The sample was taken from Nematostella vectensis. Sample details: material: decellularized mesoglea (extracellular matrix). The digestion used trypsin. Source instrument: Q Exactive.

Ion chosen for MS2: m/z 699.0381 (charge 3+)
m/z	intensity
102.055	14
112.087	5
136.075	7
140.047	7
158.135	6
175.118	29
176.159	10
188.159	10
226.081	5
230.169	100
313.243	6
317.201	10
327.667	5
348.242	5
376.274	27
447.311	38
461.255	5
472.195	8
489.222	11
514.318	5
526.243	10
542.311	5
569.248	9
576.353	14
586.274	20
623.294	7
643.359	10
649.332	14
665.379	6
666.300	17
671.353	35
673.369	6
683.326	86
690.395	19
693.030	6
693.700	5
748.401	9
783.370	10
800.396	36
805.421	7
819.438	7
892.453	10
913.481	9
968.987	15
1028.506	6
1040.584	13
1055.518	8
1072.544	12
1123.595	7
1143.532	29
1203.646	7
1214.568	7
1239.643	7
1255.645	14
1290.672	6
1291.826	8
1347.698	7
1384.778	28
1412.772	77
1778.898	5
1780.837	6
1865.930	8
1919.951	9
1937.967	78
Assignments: 175.12 y1 +R; 489.22 y4 +PGC(+57.02); 586.27 y5 +P; 683.33 y6 +P; 1040.58 y7 +K(+229.16); 1203.65 y8 +Y; 1290.67 y9 +S; 1347.70 y10 +G; 1778.90 y15; 317.20 b1 +(+229.16)-S; 461.26 b3 +GS; 649.33 b5 +TS; 748.40 b6 +V; 805.42 b7 +G; 892.45 b8 +S; 1055.52 b9 +Y; 1412.77 b10 +K(+229.16); 472.20 y4-NH3; 569.25 y5-NH3; 666.30 y6-NH3; 1384.78 a10; 693.03 p-H2O+++; 665.38 int. GSYK(+229.16); 112.09 immonium R-NH3; 136.08 immonium Y; 230.17 tag ion
Peptide matches:
- (+229.16)-SGSTSVGSYK(+229.16)PPPGC(+57.02)R (99%)
Mods: a TMT 6/10/11-plex tag on the N-terminus, a TMT 6/10/11-plex tag on K10 and carbamidomethylation on C15 | Elemental formula: C84[13C]8H149N23[15N]2O28S | Precursor error: -0.4 ppm | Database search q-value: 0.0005 | Protein: Uncharacterized protein (NEMVEDRAFT_v1g208243, A7S831) | Residues: 770-785 | Protein's organism: Nematostella vectensis | Neutral mass: 2094.092 Da | Order not fixed by the main ion series: G2-S3, T4-S5, P13-C15